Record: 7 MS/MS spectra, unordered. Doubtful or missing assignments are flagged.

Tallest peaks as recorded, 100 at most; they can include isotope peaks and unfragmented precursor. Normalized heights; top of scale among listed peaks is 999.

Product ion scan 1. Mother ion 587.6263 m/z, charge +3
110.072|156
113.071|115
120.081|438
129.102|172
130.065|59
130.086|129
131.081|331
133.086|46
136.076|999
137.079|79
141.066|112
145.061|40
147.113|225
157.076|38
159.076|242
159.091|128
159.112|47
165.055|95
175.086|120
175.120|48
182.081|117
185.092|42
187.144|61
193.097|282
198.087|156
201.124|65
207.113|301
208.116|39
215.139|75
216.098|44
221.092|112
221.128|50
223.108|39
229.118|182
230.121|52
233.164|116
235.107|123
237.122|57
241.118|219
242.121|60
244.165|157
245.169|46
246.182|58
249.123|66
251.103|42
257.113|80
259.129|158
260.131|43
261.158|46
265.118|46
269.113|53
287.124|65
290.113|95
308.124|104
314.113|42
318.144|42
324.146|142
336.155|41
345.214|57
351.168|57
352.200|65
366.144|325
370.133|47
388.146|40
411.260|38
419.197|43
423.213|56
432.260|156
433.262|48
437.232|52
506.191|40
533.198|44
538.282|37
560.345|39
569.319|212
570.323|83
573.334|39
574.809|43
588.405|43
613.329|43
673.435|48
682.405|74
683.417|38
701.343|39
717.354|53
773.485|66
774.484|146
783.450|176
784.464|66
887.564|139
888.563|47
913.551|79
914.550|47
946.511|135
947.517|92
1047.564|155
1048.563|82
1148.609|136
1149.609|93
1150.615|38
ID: unknown
Observed mass: 1759.857 Da

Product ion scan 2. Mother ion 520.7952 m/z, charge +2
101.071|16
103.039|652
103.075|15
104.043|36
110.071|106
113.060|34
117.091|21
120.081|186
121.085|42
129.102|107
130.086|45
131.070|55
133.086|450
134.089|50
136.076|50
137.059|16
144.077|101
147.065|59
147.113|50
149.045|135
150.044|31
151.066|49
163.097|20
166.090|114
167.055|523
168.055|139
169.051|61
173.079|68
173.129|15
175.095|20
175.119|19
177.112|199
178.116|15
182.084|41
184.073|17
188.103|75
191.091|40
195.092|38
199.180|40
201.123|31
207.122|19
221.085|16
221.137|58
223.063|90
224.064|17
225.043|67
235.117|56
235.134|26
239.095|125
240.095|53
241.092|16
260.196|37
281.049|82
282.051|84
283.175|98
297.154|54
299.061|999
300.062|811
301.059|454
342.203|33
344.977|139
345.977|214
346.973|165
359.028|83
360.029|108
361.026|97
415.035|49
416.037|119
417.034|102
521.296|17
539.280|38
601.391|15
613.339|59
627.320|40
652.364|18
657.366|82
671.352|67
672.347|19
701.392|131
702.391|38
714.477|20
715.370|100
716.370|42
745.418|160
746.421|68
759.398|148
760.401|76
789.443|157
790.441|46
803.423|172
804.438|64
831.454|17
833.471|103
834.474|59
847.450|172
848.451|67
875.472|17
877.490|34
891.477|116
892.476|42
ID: no confident match
Observed mass: 1039.576 Da

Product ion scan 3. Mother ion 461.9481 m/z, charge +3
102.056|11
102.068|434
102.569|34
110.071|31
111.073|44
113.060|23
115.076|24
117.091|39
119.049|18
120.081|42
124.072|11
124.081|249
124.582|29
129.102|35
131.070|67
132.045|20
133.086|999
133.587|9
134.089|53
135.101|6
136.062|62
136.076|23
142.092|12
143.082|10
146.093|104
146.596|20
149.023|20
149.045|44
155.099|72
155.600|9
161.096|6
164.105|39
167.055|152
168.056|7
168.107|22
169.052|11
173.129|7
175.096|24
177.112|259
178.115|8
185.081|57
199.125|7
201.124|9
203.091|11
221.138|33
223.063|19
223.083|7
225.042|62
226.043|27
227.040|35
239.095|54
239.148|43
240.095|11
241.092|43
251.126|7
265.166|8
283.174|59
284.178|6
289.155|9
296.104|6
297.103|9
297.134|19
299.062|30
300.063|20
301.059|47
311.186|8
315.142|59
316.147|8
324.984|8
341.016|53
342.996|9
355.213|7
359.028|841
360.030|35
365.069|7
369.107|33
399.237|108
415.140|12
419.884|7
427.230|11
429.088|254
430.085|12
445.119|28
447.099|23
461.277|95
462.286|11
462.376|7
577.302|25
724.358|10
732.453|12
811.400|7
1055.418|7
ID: no confident match
Observed mass: 1382.822 Da

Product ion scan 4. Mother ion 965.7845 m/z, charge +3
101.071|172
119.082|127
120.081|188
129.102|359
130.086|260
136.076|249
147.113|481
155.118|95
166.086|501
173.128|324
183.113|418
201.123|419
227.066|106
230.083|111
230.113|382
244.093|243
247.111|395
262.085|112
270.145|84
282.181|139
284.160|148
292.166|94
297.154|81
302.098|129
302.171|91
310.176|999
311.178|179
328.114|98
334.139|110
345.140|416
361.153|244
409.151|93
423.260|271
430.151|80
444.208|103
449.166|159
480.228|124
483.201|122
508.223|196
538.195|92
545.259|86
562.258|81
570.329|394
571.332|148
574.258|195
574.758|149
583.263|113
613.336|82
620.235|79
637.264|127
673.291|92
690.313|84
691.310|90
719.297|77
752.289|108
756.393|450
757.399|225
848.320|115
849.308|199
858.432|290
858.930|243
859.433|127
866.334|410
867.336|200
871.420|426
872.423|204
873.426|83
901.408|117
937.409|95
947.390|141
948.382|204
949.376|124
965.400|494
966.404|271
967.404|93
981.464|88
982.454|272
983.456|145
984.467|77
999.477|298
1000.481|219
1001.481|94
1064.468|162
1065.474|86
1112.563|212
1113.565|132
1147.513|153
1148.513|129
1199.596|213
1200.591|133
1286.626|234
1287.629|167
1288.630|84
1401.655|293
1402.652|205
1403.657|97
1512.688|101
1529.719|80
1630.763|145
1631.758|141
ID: unknown
Observed mass: 2894.332 Da

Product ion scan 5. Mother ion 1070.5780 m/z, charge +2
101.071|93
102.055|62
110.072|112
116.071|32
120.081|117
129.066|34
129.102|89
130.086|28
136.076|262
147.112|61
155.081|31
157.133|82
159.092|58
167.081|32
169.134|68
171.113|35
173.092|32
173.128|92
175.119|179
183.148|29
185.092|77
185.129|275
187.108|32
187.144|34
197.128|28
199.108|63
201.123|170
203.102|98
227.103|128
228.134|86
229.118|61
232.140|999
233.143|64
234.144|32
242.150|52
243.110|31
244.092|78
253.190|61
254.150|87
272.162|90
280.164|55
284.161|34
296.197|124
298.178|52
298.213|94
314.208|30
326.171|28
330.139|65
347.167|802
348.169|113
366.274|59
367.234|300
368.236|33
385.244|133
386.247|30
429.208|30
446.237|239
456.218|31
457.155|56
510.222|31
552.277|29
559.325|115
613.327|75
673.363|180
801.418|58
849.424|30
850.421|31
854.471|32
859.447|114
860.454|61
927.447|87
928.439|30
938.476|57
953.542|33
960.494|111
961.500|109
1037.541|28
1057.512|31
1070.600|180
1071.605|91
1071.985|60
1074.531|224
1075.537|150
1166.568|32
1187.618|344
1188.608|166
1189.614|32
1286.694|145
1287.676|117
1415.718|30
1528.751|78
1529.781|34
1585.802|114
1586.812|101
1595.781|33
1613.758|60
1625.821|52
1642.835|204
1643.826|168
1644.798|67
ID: none found
Observed mass: 2139.141 Da

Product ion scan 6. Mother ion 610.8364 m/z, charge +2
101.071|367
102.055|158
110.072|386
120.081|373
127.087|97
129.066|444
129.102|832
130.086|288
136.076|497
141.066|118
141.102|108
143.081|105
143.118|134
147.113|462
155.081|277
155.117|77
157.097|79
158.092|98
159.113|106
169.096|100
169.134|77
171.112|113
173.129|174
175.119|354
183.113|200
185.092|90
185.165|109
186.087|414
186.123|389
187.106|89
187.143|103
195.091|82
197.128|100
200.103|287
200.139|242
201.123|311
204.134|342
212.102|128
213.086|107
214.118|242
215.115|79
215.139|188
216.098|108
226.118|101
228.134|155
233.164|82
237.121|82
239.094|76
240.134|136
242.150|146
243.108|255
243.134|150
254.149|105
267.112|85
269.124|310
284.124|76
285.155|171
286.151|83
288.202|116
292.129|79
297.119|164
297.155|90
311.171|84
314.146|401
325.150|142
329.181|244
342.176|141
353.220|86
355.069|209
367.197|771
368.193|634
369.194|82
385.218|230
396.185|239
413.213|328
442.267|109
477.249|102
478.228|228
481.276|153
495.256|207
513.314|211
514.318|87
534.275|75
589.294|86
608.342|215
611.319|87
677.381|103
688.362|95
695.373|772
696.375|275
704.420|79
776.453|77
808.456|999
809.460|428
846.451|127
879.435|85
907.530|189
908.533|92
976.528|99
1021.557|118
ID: unidentified
Observed mass: 1219.658 Da

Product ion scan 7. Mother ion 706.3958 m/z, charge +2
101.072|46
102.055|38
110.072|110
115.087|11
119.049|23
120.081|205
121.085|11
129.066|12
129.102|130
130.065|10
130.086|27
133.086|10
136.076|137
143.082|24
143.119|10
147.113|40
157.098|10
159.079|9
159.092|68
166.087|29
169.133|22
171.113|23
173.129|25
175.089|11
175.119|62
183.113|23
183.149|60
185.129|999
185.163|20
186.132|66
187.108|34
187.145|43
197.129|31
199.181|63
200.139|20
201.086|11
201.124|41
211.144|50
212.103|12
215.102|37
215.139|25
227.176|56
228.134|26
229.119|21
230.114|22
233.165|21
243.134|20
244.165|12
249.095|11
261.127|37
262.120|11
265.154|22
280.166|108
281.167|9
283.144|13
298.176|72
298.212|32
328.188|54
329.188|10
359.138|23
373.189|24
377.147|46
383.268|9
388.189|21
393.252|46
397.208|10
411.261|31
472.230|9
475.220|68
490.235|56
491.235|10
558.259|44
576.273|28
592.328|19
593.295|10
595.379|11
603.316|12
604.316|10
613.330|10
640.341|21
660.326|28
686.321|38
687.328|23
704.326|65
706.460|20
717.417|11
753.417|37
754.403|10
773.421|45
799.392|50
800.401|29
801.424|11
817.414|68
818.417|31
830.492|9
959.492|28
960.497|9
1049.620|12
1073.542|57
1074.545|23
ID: no confident match
Observed mass: 1410.777 Da

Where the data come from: The sample is from Drosophila melanogaster. Protein cleavage by trypsin. Instrument = Q Exactive; fragmentation = HCD.